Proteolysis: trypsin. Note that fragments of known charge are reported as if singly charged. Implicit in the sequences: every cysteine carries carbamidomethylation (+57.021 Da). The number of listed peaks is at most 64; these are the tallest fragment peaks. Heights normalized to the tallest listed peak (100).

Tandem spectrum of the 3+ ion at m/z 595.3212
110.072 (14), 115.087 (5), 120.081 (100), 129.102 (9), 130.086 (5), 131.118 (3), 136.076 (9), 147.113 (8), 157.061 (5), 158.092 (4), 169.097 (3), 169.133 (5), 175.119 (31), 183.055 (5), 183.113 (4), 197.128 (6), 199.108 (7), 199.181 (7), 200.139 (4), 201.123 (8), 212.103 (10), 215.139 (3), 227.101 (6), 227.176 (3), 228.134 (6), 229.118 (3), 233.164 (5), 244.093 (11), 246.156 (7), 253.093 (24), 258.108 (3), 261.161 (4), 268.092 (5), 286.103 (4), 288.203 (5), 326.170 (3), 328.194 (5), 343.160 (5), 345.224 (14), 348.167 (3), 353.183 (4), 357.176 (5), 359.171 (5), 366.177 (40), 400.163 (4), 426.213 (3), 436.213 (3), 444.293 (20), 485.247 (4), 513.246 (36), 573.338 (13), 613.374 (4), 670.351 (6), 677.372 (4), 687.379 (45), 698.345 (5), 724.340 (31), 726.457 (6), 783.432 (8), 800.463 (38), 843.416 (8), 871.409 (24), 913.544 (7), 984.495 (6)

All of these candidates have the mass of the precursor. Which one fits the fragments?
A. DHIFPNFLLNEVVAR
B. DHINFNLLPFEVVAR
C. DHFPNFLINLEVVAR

Choice A (DHIFPNFLLNEVVAR). Number of matched b and y ions: 15 for A, 7 for B and 12 for C.

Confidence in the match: 99%
Assigned peaks:
immonium F 120.081
y6 687.379
b3 366.177
y7 800.463
b4 513.246
y1 175.119
b6 724.340
b2 253.093
b7 871.409
y4 444.293
immonium H 110.072
y3 345.224
y5 573.338
NE internal 244.093
PN internal 212.103
y7-NH3 783.432
EV-CO internal 201.123
a7 843.416
y2 246.156
y8 913.544
LL-CO internal 199.181
y6-NH3 670.351
b8 984.495
LN internal 228.134
y3-NH3 328.194
NEV internal 343.160
LNE internal 357.176
FPN internal 359.171
IF-CO internal 233.164
a4 485.247
IF internal 261.161
LN-CO internal 200.139
y1-NH3 158.092
b7^2 436.213
b3-H2O 348.167
LL internal 227.176
EV internal 229.118